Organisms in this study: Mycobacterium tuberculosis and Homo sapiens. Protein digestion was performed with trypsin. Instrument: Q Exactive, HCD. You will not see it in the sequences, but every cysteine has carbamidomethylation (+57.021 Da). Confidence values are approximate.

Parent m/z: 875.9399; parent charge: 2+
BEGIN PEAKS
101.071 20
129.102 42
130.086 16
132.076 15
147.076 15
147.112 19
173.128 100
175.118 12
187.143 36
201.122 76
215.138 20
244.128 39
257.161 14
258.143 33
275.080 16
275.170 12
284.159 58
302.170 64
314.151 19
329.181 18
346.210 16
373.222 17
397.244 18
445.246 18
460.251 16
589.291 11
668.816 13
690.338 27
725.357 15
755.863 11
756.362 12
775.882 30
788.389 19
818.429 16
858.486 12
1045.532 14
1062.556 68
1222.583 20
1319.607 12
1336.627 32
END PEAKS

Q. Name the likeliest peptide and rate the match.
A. TVTINCPFKTENAQK
Estimated confidence: 0.99

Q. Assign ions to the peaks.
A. 173.128 = a(2), 201.122 = b(2), 1062.556 = y(9), 302.170 = b(3), 284.159 = b(3)-18, 129.102 = y(1)-18, 187.143 = int(TI-28), 258.143 = y(2)-17, 1336.627 = y(11), 775.882 = y(13)^2, 690.338 = y(6), 215.138 = int(TI), 1222.583 = y(10), 101.071 = immonium Q, 147.112 = y(1), 329.181 = y(3)-17, 397.244 = b(4)-18, 373.222 = int(PFK), 818.429 = y(7), 346.210 = y(3), 130.086 = y(1)-17, 275.080 = int(NC), 460.251 = y(4), 725.357 = y(12)^2, 257.161 = y(2)-18, 1045.532 = y(9)-17, 668.816 = y(11)^2, 1319.607 = y(11)-17, 275.170 = y(2), 589.291 = y(5)